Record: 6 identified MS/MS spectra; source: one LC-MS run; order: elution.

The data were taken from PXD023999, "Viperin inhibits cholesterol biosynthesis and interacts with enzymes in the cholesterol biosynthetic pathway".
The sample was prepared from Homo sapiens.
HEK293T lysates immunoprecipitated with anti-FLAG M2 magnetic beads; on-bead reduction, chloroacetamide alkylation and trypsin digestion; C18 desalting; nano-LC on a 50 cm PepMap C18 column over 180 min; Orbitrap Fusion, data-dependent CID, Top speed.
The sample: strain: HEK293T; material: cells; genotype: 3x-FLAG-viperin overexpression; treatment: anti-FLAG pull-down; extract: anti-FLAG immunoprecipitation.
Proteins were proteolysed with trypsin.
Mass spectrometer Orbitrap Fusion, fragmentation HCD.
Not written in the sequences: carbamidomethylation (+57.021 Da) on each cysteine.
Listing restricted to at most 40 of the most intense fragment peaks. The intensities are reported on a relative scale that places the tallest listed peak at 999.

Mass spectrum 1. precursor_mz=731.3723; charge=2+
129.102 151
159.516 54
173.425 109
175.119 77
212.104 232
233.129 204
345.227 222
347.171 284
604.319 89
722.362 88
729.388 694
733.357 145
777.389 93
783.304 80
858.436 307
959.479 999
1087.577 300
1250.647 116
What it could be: {"GGPYKTEPATDLGR": "99%"}
Matched intensity: 77%; Bonds covered: 7 of 13; Precursor neutral mass: 1460.730 Da
Marked peaks:
129.102 151 ?
159.516 54 ?
173.425 109 ?
175.119 77 y(1)
212.104 232 b(3)
233.129 204 ?
345.227 222 y(3)
347.171 284 ?
604.319 89 b(6)
722.362 88 prec-H2O++
729.388 694 y(7)
733.357 145 b(7)
777.389 93 ?
783.304 80 ?
858.436 307 y(8)
959.479 999 y(9)
1087.577 300 y(10)
1250.647 116 y(11)

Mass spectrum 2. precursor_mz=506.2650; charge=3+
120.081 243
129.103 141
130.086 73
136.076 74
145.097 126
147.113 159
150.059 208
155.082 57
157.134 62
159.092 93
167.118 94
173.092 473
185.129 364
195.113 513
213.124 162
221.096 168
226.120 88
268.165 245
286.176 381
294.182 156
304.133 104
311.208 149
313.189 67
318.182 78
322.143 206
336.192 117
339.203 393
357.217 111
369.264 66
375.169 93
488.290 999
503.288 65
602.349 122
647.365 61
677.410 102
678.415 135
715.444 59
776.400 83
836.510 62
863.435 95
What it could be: {"KEEDQATLVEQVK": "90%"}
Matched intensity: 10%; Bonds covered: 4 of 12; Precursor neutral mass: 1515.773 Da
Marked peaks:
120.081 243 ?
129.103 141 y(1)-H2O
130.086 73 y(1)-NH3
136.076 74 ?
145.097 126 ?
147.113 159 y(1)
150.059 208 ?
155.082 57 ?
157.134 62 ?
159.092 93 ?
167.118 94 ?
173.092 473 ?
185.129 364 ?
195.113 513 ?
213.124 162 ?
221.096 168 ?
226.120 88 ?
268.165 245 ?
286.176 381 ?
294.182 156 ?
304.133 104 ?
311.208 149 ?
313.189 67 ?
318.182 78 ?
322.143 206 ?
336.192 117 ?
339.203 393 ?
357.217 111 y(3)-NH3
369.264 66 ?
375.169 93 ?
488.290 999 ?
503.288 65 y(4)
602.349 122 y(5)
647.365 61 ?
677.410 102 ?
678.415 135 ?
715.444 59 y(6)
776.400 83 ?
836.510 62 ?
863.435 95 ?

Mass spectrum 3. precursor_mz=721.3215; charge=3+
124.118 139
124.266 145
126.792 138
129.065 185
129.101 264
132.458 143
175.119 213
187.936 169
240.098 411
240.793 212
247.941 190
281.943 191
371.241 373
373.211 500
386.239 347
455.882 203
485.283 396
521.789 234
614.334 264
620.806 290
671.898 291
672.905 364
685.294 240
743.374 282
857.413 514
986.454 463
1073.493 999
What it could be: {"EQSSEAAETGVSENEENPVR": "90%"}
Matched intensity: 48%; Bonds covered: 8 of 19; Precursor neutral mass: 2160.943 Da
Marked peaks:
124.118 139 ?
124.266 145 ?
126.792 138 ?
129.065 185 ?
129.101 264 ?
132.458 143 ?
175.119 213 y(1)
187.936 169 ?
240.098 411 b(2)-H2O
240.793 212 ?
247.941 190 ?
281.943 191 ?
371.241 373 y(3)
373.211 500 ?
386.239 347 ?
455.882 203 ?
485.283 396 y(4)
521.789 234 ?
614.334 264 y(5)
620.806 290 ?
671.898 291 ?
672.905 364 ?
685.294 240 ?
743.374 282 y(6)
857.413 514 y(7)
986.454 463 y(8)
1073.493 999 y(9)

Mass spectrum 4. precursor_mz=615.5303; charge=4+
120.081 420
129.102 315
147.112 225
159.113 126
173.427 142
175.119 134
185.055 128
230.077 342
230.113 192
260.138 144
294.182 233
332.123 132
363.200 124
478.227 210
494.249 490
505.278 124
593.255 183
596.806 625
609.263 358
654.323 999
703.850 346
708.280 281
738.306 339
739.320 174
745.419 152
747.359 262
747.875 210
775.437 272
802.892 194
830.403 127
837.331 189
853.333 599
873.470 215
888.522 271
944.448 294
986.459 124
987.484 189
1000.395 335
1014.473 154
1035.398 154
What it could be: {"DKSFDDEESVDGNRPSSAASAFK": "99%"}
Matched intensity: 49%; Bonds covered: 11 of 22; Precursor neutral mass: 2458.092 Da
Marked peaks:
120.081 420 imm F
129.102 315 y(1)-H2O
147.112 225 y(1)
159.113 126 ?
173.427 142 ?
175.119 134 ?
185.055 128 ?
230.077 342 ?
230.113 192 int(SAA)
260.138 144 ?
294.182 233 y(2)
332.123 132 ?
363.200 124 ?
478.227 210 b(4)
494.249 490 ?
505.278 124 y(5)-H2O
593.255 183 b(5)
596.806 625 y(12)++
609.263 358 ?
654.323 999 y(13)++
703.850 346 y(14)++
708.280 281 b(6)
738.306 339 ?
739.320 174 y(21)+++
745.419 152 ?
747.359 262 y(15)++
747.875 210 ?
775.437 272 ?
802.892 194 y(16)-H2O++
830.403 127 ?
837.331 189 b(7)
853.333 599 ?
873.470 215 ?
888.522 271 ?
944.448 294 ?
986.459 124 ?
987.484 189 ?
1000.395 335 ?
1014.473 154 ?
1035.398 154 b(9)-H2O
Probably mixed in: DNFDEMDTSR, charge 2, m/z 615.24; its peaks: y(1) (175.119), b(2) (230.077), y(3) (363.200), y(5) (609.263), y(6) (738.306), y(7) (853.333), y(8) (1000.395)

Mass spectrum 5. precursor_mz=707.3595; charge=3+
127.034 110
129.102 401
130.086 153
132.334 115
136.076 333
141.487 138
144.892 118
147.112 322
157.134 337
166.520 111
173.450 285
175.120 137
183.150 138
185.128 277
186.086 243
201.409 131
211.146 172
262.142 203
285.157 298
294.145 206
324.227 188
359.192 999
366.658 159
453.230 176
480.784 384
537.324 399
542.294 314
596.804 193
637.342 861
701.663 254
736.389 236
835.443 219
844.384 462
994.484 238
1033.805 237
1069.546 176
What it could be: {"AIVHDNKDGTYAVTYIPDK": "90%"}
Matched intensity: 38%; Bonds covered: 7 of 18; Precursor neutral mass: 2119.057 Da
Marked peaks:
127.034 110 ?
129.102 401 y(1)-H2O
130.086 153 y(1)-NH3
132.334 115 ?
136.076 333 imm Y
141.487 138 ?
144.892 118 ?
147.112 322 y(1)
157.134 337 a(2)
166.520 111 ?
173.450 285 ?
175.120 137 ?
183.150 138 ?
185.128 277 b(2)
186.086 243 ?
201.409 131 ?
211.146 172 ?
262.142 203 y(2)
285.157 298 ?
294.145 206 ?
324.227 188 ?
359.192 999 y(3)
366.658 159 ?
453.230 176 ?
480.784 384 ?
537.324 399 ?
542.294 314 ?
596.804 193 ?
637.342 861 ?
701.663 254 ?
736.389 236 y(6)
835.443 219 y(7)
844.384 462 ?
994.484 238 ?
1033.805 237 ?
1069.546 176 y(9)

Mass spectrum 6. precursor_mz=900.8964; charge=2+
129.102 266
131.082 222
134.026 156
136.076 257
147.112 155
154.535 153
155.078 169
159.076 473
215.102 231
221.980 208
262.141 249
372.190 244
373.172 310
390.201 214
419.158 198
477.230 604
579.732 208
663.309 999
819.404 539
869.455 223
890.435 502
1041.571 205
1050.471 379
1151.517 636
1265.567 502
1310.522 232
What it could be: {"SAVDYNTCAGVWSQDK": "99%"}
Matched intensity: 79%; Bonds covered: 12 of 15; Precursor neutral mass: 1799.778 Da
Marked peaks:
129.102 266 y(1)-H2O
131.082 222 a(2)
134.026 156 ?
136.076 257 imm Y
147.112 155 y(1)
154.535 153 ?
155.078 169 ?
159.076 473 b(2)
215.102 231 int(VD)
221.980 208 ?
262.141 249 y(2)
372.190 244 y(3)-H2O
373.172 310 b(4)
390.201 214 y(3)
419.158 198 ?
477.230 604 y(4)
579.732 208 ?
663.309 999 y(5)
819.404 539 y(7)
869.455 223 ?
890.435 502 y(8)
1041.571 205 ?
1050.471 379 y(9)
1151.517 636 y(10)
1265.567 502 y(11)
1310.522 232 ?